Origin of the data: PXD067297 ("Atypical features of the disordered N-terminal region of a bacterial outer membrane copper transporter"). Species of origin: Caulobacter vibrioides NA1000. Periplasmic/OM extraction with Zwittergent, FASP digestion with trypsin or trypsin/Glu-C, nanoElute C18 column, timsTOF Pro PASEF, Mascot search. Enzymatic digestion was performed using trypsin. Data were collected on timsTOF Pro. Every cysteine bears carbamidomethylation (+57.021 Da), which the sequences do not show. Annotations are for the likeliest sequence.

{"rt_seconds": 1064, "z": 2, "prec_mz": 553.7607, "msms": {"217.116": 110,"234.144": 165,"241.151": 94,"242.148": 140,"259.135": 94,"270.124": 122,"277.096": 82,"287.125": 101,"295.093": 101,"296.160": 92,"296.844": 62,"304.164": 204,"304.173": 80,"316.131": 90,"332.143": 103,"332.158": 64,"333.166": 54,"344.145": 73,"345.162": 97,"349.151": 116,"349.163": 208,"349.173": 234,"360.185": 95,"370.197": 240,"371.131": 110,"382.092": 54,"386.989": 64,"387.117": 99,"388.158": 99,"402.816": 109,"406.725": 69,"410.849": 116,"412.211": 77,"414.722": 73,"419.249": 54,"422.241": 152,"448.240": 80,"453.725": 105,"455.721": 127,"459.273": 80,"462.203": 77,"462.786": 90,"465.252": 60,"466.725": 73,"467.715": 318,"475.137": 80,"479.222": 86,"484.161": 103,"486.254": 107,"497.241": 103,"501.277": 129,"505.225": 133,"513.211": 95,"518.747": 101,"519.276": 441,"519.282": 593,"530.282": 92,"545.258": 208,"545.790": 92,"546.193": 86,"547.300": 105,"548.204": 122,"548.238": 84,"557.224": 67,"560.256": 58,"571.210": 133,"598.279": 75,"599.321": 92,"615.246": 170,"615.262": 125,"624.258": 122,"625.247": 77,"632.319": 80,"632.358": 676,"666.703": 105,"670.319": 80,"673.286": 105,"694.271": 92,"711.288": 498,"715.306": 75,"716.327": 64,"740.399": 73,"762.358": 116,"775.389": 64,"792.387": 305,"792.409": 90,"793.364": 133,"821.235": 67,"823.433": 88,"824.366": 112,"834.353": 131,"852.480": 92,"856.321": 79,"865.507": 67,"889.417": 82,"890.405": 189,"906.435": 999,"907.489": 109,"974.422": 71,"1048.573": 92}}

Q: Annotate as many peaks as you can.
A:
* 234.144 = y2+ +SK
* 349.173 = y3+ +D
* 448.240 = y4+ +V
* 519.276 = y5+ +A
* 632.358 = y6+ +I
* 792.387 = y7+ +C
* 906.435 = y8+ +N
* 453.725 = y8++
* 217.116 = y2-NH3+
* 332.143 = y3-NH3+
* 889.417 = y8-NH3+
* 571.210 = b5-NH3+

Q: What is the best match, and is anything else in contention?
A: AENCIAVDSK
Posterior probability: 0.99

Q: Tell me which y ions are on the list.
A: y2, y3, y4, y5, y6, y7 and y8.

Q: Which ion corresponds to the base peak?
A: The peak at m/z 906.435 is assigned to y8+, which represents the last 8 residues (NCIAVDSK), charge 1+.

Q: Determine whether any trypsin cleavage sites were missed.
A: None present.

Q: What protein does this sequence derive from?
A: NADP-dependent malic enzyme (CCNA_03663, A0A0H3CFK2), residues 223 to 232.